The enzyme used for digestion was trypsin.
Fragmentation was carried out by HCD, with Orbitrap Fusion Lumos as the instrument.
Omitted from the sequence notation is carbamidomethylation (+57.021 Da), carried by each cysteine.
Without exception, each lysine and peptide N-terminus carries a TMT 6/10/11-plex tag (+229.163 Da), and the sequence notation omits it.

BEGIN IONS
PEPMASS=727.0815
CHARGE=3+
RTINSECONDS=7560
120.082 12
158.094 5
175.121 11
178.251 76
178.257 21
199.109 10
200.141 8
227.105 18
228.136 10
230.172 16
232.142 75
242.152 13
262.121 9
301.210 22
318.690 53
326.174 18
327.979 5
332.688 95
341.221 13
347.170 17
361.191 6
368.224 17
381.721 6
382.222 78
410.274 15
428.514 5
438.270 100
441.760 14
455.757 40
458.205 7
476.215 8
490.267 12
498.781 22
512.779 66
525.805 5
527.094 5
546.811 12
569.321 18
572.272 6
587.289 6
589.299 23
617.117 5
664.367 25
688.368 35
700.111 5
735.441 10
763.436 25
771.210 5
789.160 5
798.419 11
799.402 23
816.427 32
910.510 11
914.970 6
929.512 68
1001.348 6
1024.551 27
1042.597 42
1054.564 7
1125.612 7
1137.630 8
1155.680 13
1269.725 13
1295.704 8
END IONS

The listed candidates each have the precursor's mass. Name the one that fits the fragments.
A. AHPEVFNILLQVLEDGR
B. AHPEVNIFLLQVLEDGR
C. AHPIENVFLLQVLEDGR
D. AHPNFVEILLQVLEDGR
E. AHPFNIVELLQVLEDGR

Candidate A.

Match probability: 99%
Annotation:
m/z 120.082: imm F
m/z 158.094: y1-NH3
m/z 175.121: y1
m/z 199.109: PE-CO internal
m/z 200.141: NI-CO internal
m/z 227.105: PE internal
m/z 228.136: NI internal
m/z 230.172: whole tag
m/z 232.142: y2
m/z 242.152: LQ internal
m/z 262.121: FN internal
m/z 301.210: b1
m/z 326.174: PEV internal
m/z 332.688: b4++
m/z 341.221: NIL internal
m/z 347.170: y3
m/z 361.191: VFN internal
m/z 382.222: b5++
m/z 410.274: a2
m/z 438.270: b2
m/z 455.757: b6++
m/z 458.205: y4-H2O
m/z 476.215: y4
m/z 512.779: b7++
m/z 569.321: b8++
m/z 572.272: y5-NH3
m/z 587.289: PEVFN internal
m/z 589.299: y5
m/z 664.367: b4
m/z 688.368: y6
m/z 735.441: a5
m/z 763.436: b5
m/z 798.419: y7-H2O
m/z 799.402: y7-NH3
m/z 816.427: y7
m/z 910.510: b6
m/z 929.512: y8
m/z 1024.551: b7
m/z 1042.597: y9
m/z 1137.630: b8
m/z 1155.680: y10
m/z 1269.725: y11